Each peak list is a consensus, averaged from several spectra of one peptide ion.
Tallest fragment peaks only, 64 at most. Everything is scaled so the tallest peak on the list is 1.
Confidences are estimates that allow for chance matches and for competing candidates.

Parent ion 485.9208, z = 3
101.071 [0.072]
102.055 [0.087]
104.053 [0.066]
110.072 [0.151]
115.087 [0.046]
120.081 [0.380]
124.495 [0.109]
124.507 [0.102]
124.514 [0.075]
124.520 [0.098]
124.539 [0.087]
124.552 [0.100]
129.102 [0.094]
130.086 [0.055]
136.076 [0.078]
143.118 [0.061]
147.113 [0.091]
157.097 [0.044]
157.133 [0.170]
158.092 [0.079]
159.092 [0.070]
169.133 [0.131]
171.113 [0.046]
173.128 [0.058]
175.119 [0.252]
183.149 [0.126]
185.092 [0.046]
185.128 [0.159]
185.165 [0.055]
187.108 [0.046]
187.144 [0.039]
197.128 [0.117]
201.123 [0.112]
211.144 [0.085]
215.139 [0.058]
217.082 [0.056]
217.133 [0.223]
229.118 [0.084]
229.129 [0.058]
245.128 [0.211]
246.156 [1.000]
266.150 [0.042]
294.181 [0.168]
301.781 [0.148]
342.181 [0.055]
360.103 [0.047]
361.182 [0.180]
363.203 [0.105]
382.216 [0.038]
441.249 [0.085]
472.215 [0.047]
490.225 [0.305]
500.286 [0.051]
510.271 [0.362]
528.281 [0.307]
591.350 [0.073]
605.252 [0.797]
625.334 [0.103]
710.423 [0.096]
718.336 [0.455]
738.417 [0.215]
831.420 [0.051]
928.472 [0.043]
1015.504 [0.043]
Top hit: FPPVSPLLDEDAR
Match confidence: 98%
Also possible: n/a
Modified residues: none | Monoisotopic mass: 1454.7405 Da | Intensity explained: 74% | Bonds covered: 11 of 12 | Order not shown by the fragments: F1-P2
Peak assignments: 175.119: y1 | 246.156: y2 | 361.182: y3 | 490.225: y4 | 605.252: y5 | 718.336: y6 | 831.420: y7 | 928.472: y8 | 1015.504: y9 | 245.128: b2 | 342.181: b3 | 441.249: b4 | 528.281: b5 | 625.334: b6 | 738.417: b7 | 158.092: y1-17 | 229.129: y2-17 | 472.215: y4-18 | 510.271: b5-18 | 217.133: a2 | 500.286: a5 | 710.423: a7 | 157.097: internal SP-28 | 169.133: internal PV-28 | 183.149: internal PL-28 | 185.092: internal SP | 187.108: internal VS | 197.128: internal PV | 201.123: internal LD-28 | 211.144: internal PL | 229.118: internal LD | 294.181: internal PPV | 360.103: internal DED | 591.350: internal PPVSPL | 102.055: E immonium | 120.081: F immonium

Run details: Biological source: Escherichia coli. Fragmentation mode: HCD.